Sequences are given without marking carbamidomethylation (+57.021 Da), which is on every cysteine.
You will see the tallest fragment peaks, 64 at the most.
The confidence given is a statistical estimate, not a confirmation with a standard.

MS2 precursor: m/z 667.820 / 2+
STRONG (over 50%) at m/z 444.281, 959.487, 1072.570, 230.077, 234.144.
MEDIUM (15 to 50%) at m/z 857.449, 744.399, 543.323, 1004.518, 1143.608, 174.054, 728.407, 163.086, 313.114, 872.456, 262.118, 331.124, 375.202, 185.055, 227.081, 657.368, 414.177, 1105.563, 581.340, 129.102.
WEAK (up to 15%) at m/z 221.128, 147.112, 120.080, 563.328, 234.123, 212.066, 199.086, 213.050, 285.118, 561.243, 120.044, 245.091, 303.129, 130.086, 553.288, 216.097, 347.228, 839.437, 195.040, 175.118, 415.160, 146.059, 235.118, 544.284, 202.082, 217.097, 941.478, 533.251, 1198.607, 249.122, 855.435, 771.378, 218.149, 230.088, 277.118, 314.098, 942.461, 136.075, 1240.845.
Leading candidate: DNTFEFHPISK
Certainty: near certain, 99%
Modifications: none
Formula: C61H87N15O19
Theoretical neutral mass: 1333.6303 Da
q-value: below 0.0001
Species: Flavobacterium johnsoniae
Order not shown by the fragments: D1-N2
Peak identities: 120.080 = immonium F, 129.102 = y1-18, 130.086 = y1-17, 147.112 = y1, 202.082 = a2, 212.066 = b2-18, 213.050 = b2-17, 216.097 = internal-NT, 221.128 = internal-TF-28, 230.077 = b2, 234.144 = y2, 235.118 = internal-HP, 249.122 = internal-TF, 277.118 = internal-FE, 303.129 = a3, 313.114 = b3-18, 314.098 = b3-17, 331.124 = b3, 347.228 = y3, 414.177 = internal-EFH, 444.281 = y4, 544.284 = y9-18^2, 553.288 = y9^2, 561.243 = internal-FEFH, 563.328 = y5-18, 581.340 = y5, 728.407 = y6, 839.437 = y7-18, 857.449 = y7, 1004.518 = y8, 1105.563 = y9

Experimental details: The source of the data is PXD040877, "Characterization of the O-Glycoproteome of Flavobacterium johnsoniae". The analysed material came from Flavobacterium johnsoniae UW101. Recorded for this sample: strain: UW101; extract: SDS-PAGE gel bands, trypsin digest. Enzyme: trypsin. Note that the instrument was Orbitrap Fusion Lumos.